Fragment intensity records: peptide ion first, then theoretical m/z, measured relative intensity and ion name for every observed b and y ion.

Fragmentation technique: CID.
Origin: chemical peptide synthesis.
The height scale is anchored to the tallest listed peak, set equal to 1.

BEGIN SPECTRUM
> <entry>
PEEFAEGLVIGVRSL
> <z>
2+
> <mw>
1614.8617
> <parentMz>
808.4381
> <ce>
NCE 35
356.145:0.09 b(3)
372.242:0.01 y(7)(2+)
375.235:0.19 y(3)
428.784:0.01 y(8)(2+)
474.303:0.08 y(4)
503.214:0.06 b(4)
521.816:0.02 y(10)(2+)
531.325:0.57 y(5)
557.335:0.03 y(11)(2+)
574.251:0.07 b(5)
630.869:0.02 y(12)(2+)
644.409:0.47 y(6)
695.390:0.18 y(13)(2+)
699.375:0.33 b(13)(2+)
703.293:0.23 b(6)
742.891:0.24 b(14)(2+)
743.477:1.00 y(7)
760.315:0.05 b(7)
856.561:0.12 y(8)
873.399:0.17 b(8)
913.583:0.32 y(9)
972.467:0.31 b(9)
1042.625:0.20 y(10)
1085.551:0.26 b(10)
1113.663:0.14 y(11)
1142.573:0.04 b(11)
1241.641:0.13 b(12)
1260.731:0.09 y(12)
1389.774:0.07 y(13)
END SPECTRUM

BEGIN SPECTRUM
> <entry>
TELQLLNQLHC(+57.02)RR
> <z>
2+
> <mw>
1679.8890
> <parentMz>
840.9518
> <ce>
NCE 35
344.182:0.04 b(3)
472.240:0.05 b(4)
491.251:0.02 y(3)
492.251:0.02 y(7)(2+)
548.793:0.04 y(8)(2+)
585.324:0.06 b(5)
605.335:0.05 y(9)(2+)
628.310:0.02 y(4)
669.365:0.03 y(10)(2+)
698.408:0.03 b(6)
725.907:1.00 y(11)(2+)
741.394:0.02 y(5)
753.896:0.04 b(12)(2+)
790.428:0.04 y(12)(2+)
812.451:0.04 b(7)
869.452:0.01 y(6)
940.510:0.05 b(8)
983.495:0.02 y(7)
1053.594:0.04 b(9)
1190.653:0.05 b(10)
1350.683:0.03 b(11)
1506.785:0.11 b(12)
END SPECTRUM

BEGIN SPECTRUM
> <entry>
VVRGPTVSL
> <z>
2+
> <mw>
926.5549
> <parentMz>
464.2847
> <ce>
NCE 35
132.102:0.01 y(1)
199.144:0.04 b(2)
219.134:0.51 y(2)
318.202:0.05 y(3)
355.245:0.15 b(3)
398.737:0.50 b(8)(2+)
412.267:0.01 b(4)
414.751:0.01 y(8)(2+)
516.303:0.01 y(5)
573.324:0.07 y(6)
610.367:0.13 b(6)
709.436:1.00 b(7)
729.425:0.16 y(7)
796.468:0.18 b(8)
END SPECTRUM

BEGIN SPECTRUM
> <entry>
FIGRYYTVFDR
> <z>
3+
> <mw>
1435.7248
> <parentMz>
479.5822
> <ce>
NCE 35
175.119:0.02 y(1)
219.111:0.02 y(3)(2+)
261.160:0.11 b(2)
268.645:0.03 y(4)(2+)
290.146:0.02 y(2)
319.176:0.02 b(5)(2+)
400.708:0.07 b(6)(2+)
437.214:0.34 y(3)
451.232:0.11 b(7)(2+)
500.766:0.05 b(8)(2+)
536.283:0.11 y(4)
560.283:0.01 y(8)(2+)
574.300:0.01 b(9)(2+)
588.793:1.00 y(9)(2+)
631.814:0.01 b(10)(2+)
637.330:0.11 y(5)
645.336:0.05 y(10)(2+)
800.409:0.03 b(6)
901.457:0.03 b(7)
END SPECTRUM

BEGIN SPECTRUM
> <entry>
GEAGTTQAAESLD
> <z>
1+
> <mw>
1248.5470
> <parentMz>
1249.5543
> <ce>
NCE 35
534.241:0.03 y(5)
605.278:0.03 y(6)
645.284:0.09 b(7)
716.321:0.12 b(8)
733.336:0.10 y(7)
787.358:0.22 b(9)
834.384:0.06 y(8)
916.401:0.57 b(10)
992.453:0.06 y(10)
1003.433:0.44 b(11)
1063.490:0.35 y(11)
1116.517:1.00 b(12)
END SPECTRUM

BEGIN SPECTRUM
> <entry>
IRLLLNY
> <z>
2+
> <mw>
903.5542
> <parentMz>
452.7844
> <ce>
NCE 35
182.081:0.51 y(1)
270.192:0.10 b(2)
296.124:0.42 y(2)
305.226:0.02 b(5)(2+)
362.247:0.21 b(6)(2+)
383.277:0.05 b(3)
396.242:0.09 y(6)(2+)
409.208:0.25 y(3)
496.361:0.39 b(4)
522.292:0.02 y(4)
609.445:0.74 b(5)
635.376:0.11 y(5)
723.488:1.00 b(6)
791.477:0.02 y(6)
END SPECTRUM

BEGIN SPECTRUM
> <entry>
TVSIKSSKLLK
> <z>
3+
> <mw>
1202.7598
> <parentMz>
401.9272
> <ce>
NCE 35
201.123:0.12 b(2)
338.224:0.01 y(6)(2+)
458.813:0.03 y(8)(2+)
501.376:0.01 y(4)
502.329:1.00 y(9)(2+)
529.334:0.02 b(5)
551.863:0.05 y(10)(2+)
675.440:0.02 y(6)
END SPECTRUM

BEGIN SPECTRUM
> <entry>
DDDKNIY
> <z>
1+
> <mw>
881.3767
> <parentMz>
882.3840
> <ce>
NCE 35
474.183:0.07 b(4)
537.303:0.04 y(4)
588.226:0.17 b(5)
652.330:0.15 y(5)
701.310:1.00 b(6)
767.357:0.07 y(6)
END SPECTRUM

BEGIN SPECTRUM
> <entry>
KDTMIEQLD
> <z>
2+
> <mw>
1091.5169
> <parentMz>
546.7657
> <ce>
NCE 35
244.129:0.04 b(2)
247.129:0.22 y(2)
295.154:0.01 b(5)(2+)
345.177:0.04 b(3)
359.676:0.03 b(6)(2+)
375.187:0.13 y(3)
423.705:0.13 b(7)(2+)
476.217:0.18 b(4)
480.247:0.66 b(8)(2+)
504.230:0.68 y(4)
589.301:1.00 b(5)
617.314:0.21 y(5)
718.344:0.32 b(6)
748.355:0.04 y(6)
846.403:0.69 b(7)
849.402:0.04 y(7)
959.487:0.20 b(8)
964.429:0.03 y(8)
END SPECTRUM

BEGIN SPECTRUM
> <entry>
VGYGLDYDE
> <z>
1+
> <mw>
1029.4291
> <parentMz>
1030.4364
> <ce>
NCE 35
426.151:0.03 y(3)
490.266:0.11 b(5)
541.178:0.05 y(4)
605.293:0.33 b(6)
654.262:0.07 y(5)
711.283:0.16 y(6)
768.356:0.48 b(7)
874.346:0.42 y(7)
883.383:1.00 b(8)
931.368:0.12 y(8)
END SPECTRUM

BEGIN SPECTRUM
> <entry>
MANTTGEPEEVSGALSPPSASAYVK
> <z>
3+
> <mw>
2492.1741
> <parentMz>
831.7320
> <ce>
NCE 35
317.128:0.01 b(3)
409.245:0.02 y(3)
418.175:0.04 b(4)
460.248:0.29 y(9)(2+)
503.764:0.07 y(10)(2+)
519.223:0.05 b(5)
560.306:0.05 y(11)(2+)
567.314:0.04 y(5)
624.335:0.01 y(13)(2+)
667.851:0.04 y(14)(2+)
705.287:0.06 b(7)
717.385:0.02 y(15)(2+)
725.383:0.04 y(7)
781.907:0.05 y(16)(2+)
802.340:0.04 b(8)
822.436:0.26 y(8)
894.954:0.32 y(18)(2+)
919.488:1.00 y(9)
931.383:0.02 b(9)
959.476:0.07 y(19)(2+)
987.986:0.35 y(20)(2+)
1006.520:0.51 y(10)
1038.510:0.22 y(21)(2+)
1060.425:0.02 b(10)
1089.034:0.06 y(22)(2+)
1119.604:0.07 y(11)
1146.056:0.05 y(23)(2+)
1159.494:0.02 b(11)
1181.574:0.02 y(24)(2+)
1190.642:0.02 y(12)
1247.663:0.02 y(13)
1334.695:0.02 y(14)
1374.584:0.02 b(14)
1574.700:0.02 b(16)
END SPECTRUM

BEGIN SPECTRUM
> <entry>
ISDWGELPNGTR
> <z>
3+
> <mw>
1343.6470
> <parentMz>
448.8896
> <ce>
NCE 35
175.119:0.02 y(1)
201.123:0.02 b(2)
272.646:1.00 y(5)(2+)
316.150:0.01 b(3)
329.188:0.40 y(6)(2+)
333.188:0.04 y(3)
422.220:0.04 y(8)(2+)
502.230:0.03 b(4)
544.284:0.51 y(5)
559.251:0.01 b(5)
572.773:0.04 y(10)(2+)
616.289:0.02 y(11)(2+)
657.368:0.02 y(6)
688.294:0.58 b(6)
801.378:0.41 b(7)
END SPECTRUM

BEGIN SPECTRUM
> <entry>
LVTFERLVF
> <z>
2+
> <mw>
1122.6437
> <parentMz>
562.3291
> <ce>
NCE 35
166.086:0.07 y(1)
213.160:0.12 b(2)
265.155:0.06 y(2)
314.207:0.04 b(3)
332.195:0.02 y(5)(2+)
378.239:0.02 y(3)
405.729:0.05 y(6)(2+)
430.255:0.22 b(7)(2+)
456.253:0.14 y(7)(2+)
461.276:0.09 b(4)
479.790:1.00 b(8)(2+)
505.787:0.19 y(8)(2+)
534.340:0.28 y(4)
590.318:0.03 b(5)
663.382:0.09 y(5)
746.420:0.08 b(6)
810.451:0.09 y(6)
859.504:0.38 b(7)
911.499:0.52 y(7)
958.572:0.58 b(8)
1010.567:0.02 y(8)
END SPECTRUM